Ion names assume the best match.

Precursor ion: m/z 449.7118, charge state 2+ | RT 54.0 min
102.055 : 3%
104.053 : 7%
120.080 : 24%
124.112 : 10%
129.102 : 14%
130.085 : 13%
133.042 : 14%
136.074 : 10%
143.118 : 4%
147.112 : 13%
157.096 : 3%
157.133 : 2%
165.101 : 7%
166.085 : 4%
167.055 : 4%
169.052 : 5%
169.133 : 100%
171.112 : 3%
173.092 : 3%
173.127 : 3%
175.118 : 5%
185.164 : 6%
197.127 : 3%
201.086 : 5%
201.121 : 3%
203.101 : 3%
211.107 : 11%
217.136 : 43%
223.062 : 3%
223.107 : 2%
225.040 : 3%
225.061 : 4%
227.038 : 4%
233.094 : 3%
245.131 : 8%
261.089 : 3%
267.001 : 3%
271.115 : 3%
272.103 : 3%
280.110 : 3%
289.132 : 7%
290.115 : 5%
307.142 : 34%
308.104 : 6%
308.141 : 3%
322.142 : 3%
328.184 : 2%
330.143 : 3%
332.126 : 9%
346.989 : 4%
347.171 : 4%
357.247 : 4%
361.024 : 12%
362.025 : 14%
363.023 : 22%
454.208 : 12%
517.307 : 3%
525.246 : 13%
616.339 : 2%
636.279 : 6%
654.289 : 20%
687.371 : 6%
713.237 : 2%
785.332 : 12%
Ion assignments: 147.112: y1 | 307.142: y2 | 454.208: y3 | 525.246: y4 | 654.289: y5 | 785.332: y6 | 245.131: b2 | 129.102: y1-H2O | 130.085: y1-NH3 | 289.132: y2-H2O | 290.115: y2-NH3 | 636.279: y5-H2O | 217.136: a2 | 332.126: MEA internal | 102.055: immonium E | 104.053: immonium M | 120.080: immonium F | 133.042: immonium C(cam)
First choice: LMEAFC[Carbamidomethyl]K 99%
Modifications: carbamidomethylation on C6; Formula: C39H63N9O11S2; Neutral mass: 897.409 Da

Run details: The sample was obtained from Saccharomycopsis capsularis. Digestion of the proteins employed trypsin. How were the spectra acquired? On Q Exactive, using HCD.